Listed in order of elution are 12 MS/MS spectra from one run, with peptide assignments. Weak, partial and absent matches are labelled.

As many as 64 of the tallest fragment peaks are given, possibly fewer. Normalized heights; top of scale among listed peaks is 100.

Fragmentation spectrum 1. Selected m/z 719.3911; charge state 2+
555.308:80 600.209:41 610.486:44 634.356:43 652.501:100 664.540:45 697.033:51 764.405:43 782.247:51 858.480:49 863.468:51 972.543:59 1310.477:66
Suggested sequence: AVSAHNALVAEVEK
Reliability: 0.90
Monoisotopic mass: 1436.7623 Da
Precursor neutral mass: 1436.768 Da
Assigned peaks: y10++ (555.31) | b8 (764.41) | y8 (858.48) | b9 (863.47) | y9 (972.54)

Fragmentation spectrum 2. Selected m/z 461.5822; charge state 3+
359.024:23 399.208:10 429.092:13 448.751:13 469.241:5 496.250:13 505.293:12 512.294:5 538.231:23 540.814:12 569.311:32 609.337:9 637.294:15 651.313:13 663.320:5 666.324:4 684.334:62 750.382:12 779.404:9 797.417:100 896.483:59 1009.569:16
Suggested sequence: GSSAALVLDGHDLK
Reliability: 0.90
Monoisotopic mass: 1381.7201 Da
Precursor neutral mass: 1381.725 Da
Assigned peaks: y7++ (399.21) | y8++ (448.75) | b6-H2O (469.24) | y9++ (505.29) | y10++ (540.81) | y5 (569.31) | y6-H2O (666.32) | y6 (684.33) | y7-H2O (779.40) | y7 (797.42) | y8 (896.48) | y9 (1009.57)

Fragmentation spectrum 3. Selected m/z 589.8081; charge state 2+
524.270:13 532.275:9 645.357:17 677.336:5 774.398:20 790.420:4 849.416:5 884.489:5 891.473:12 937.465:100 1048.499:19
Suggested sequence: LQYELEVER
Reliability: 0.99
Monoisotopic mass: 1177.5979 Da
Precursor neutral mass: 1177.602 Da
Assigned peaks: y4 (532.28) | y5 (645.36) | y6 (774.40) | y7 (937.47) | y8-NH3 (1048.50)

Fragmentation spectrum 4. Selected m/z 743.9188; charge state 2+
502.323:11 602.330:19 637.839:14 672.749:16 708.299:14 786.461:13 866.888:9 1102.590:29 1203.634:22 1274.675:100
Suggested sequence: IVATSGTAHFLELK
Reliability: 0.90
Monoisotopic mass: 1485.8191 Da
Precursor neutral mass: 1485.823 Da
Assigned peaks: y4 (502.32) | y11++ (602.33) | y12++ (637.84) | y6 (786.46) | y10 (1102.59) | y11 (1203.63) | y12 (1274.68)

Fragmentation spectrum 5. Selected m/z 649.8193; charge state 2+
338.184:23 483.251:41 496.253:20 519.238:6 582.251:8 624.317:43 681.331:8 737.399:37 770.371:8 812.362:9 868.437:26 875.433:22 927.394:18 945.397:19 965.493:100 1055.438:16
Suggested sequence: FGEPMIQGYTR
Reliability: 0.99
Monoisotopic mass: 1297.6125 Da
Precursor neutral mass: 1297.624 Da
Assigned peaks: y8++ (483.25) | y4 (496.25) | y5 (624.32) | y6 (737.40) | y7 (868.44) | y8 (965.49)

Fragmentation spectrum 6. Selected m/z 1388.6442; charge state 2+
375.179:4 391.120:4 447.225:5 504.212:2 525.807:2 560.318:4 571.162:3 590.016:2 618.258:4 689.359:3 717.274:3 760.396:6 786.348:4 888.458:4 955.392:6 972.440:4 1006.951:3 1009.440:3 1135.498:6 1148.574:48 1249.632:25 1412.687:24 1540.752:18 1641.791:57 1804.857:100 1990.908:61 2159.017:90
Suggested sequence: NIM(+15.99)ENPAWYTQYTPYQAEISQGR
Reliability: 0.99
Monoisotopic mass: 2775.2599 Da
Precursor neutral mass: 2775.274 Da
Assigned peaks: b4 (504.21) | y5 (560.32) | b5 (618.26) | y6 (689.36) | y7 (760.40) | b7 (786.35) | y8 (888.46) | b8-NH3 (955.39) | b9 (1135.50) | y10 (1148.57) | y11 (1249.63) | y12 (1412.69) | y13 (1540.75) | y14 (1641.79) | y15 (1804.86) | y18 (2159.02)

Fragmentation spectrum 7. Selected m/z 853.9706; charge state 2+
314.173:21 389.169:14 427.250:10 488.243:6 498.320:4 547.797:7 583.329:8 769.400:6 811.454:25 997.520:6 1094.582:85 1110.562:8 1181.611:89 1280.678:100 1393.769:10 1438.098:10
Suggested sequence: EALIVSPWPQNSLPR
Reliability: 0.90
Monoisotopic mass: 1705.9152 Da
Precursor neutral mass: 1705.927 Da
Assigned peaks: b3 (314.17) | b4 (427.25) | y9++ (547.80) | y7 (811.45) | y8 (997.52) | y9 (1094.58) | y10 (1181.61) | y11 (1280.68) | y12 (1393.77)

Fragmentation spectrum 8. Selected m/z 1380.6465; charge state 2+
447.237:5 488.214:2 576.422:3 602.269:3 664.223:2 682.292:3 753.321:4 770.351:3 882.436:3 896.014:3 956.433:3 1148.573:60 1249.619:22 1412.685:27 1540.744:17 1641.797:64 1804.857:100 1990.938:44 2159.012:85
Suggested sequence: NIMENPAWYTQYTPYQAEISQGR
Reliability: 0.90
Monoisotopic mass: 2759.2650 Da
Precursor neutral mass: 2759.278 Da
Assigned peaks: y4 (447.24) | b4 (488.21) | b5 (602.27) | b6-NH3 (682.29) | b7-NH3 (753.32) | b7 (770.35) | b8 (956.43) | y10 (1148.57) | y11 (1249.62) | y12 (1412.69) | y13 (1540.74) | y14 (1641.80) | y15 (1804.86) | y16 (1990.94) | y18 (2159.01)

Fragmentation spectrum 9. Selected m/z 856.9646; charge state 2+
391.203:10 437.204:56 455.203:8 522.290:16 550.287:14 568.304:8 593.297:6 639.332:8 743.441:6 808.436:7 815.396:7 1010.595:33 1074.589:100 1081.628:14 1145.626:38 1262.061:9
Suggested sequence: EPLDIAPGITLM(+15.99)DALK
Reliability: 0.60
Precursor neutral mass: 1711.915 Da
Assigned peaks: b4-H2O (437.20) | b5-H2O (550.29) | b5 (568.30) | y5 (593.30) | b6 (639.33) | y10-CH4SO (1010.60) | y10 (1074.59) | y11-CH4SO (1081.63) | y11 (1145.63)

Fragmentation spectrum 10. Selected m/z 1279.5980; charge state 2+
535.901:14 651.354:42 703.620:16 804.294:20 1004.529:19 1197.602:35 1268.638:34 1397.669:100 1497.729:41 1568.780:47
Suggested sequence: LAEEGFDNDAVEASMNTIEFSLR
Reliability: 0.60
Precursor neutral mass: 2557.181 Da
Assigned peaks: y5 (651.35) | y10 (1197.60) | y11 (1268.64) | y12 (1397.67)

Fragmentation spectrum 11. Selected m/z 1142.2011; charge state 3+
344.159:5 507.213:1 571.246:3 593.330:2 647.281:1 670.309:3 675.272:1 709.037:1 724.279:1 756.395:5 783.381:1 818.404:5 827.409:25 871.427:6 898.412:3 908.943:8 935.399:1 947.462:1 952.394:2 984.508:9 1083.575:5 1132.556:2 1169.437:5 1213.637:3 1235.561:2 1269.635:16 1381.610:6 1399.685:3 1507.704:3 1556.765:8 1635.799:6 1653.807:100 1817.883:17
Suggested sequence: DIDYSSGDVC(+57.02)GVLVQYPGTEGEVLDYAEFVK
Reliability: 0.90
Monoisotopic mass: 3423.5704 Da
Precursor neutral mass: 3423.581 Da
Assigned peaks: b4 (507.21) | y5 (593.33) | y6 (756.40) | y15-H2O++ (818.40) | y15++ (827.41) | y7 (871.43) | y16++ (908.94) | b9 (952.39) | y8 (984.51) | y9 (1083.58) | b11 (1169.44) | y11 (1269.64) | b13 (1381.61) | y14 (1556.77) | y15-H2O (1635.80) | y15 (1653.81)

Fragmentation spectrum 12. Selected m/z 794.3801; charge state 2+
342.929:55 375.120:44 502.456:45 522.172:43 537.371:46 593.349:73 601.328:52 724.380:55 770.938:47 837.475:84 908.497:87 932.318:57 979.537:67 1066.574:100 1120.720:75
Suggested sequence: DGSDFSAAIMSALFR
Reliability: 0.99
Monoisotopic mass: 1586.7399 Da
Precursor neutral mass: 1586.746 Da
Assigned peaks: b4 (375.12) | y5 (593.35) | y6 (724.38) | y7 (837.48) | y8 (908.50) | y9 (979.54) | y10 (1066.57)

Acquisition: The specimen is from Arabidopsis thaliana. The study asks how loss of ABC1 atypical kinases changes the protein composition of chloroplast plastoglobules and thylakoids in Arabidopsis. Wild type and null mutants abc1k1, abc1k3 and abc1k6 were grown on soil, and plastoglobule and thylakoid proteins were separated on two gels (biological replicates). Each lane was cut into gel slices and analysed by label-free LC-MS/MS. Sample conditions: strain: Col-0; time: 2.5 weeks growth; medium: soil, 16 hour photoperiod. Protein cleavage by trypsin. Acquisition was done on Q Exactive.